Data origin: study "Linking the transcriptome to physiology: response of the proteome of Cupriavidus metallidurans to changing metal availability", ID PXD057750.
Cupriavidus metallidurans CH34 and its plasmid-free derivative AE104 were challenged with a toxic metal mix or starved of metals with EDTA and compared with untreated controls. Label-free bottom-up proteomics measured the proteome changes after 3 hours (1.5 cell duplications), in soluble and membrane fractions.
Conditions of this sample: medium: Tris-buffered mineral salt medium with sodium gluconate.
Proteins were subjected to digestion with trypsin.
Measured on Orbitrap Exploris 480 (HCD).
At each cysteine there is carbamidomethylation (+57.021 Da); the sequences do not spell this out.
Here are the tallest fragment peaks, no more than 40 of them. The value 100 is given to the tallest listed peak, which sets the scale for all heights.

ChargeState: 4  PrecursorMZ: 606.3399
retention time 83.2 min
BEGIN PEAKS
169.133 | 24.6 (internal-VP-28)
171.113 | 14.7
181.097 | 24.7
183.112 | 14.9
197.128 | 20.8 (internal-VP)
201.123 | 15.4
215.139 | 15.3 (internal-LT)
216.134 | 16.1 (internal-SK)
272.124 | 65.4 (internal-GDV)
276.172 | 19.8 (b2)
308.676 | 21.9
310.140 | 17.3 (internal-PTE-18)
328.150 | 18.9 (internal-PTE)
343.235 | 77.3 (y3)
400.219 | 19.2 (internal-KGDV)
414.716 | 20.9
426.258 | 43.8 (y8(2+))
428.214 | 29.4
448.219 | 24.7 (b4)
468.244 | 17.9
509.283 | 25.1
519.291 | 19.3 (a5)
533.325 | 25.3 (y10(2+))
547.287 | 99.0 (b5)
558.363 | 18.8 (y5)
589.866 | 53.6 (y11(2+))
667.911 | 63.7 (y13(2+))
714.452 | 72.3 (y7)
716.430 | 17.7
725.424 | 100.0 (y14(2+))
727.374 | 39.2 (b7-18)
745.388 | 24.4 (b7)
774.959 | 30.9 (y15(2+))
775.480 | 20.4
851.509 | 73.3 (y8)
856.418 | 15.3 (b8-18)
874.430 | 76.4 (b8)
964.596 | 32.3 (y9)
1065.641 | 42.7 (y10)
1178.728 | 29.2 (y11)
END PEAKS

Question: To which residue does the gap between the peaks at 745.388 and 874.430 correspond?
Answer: Between the peaks lies a gap of 129.042, matching glutamate (E), for which the residue mass is 129.043.

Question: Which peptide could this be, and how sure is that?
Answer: FKGDVPTEVDGVLTLHGVSKPVK
Conf.: confident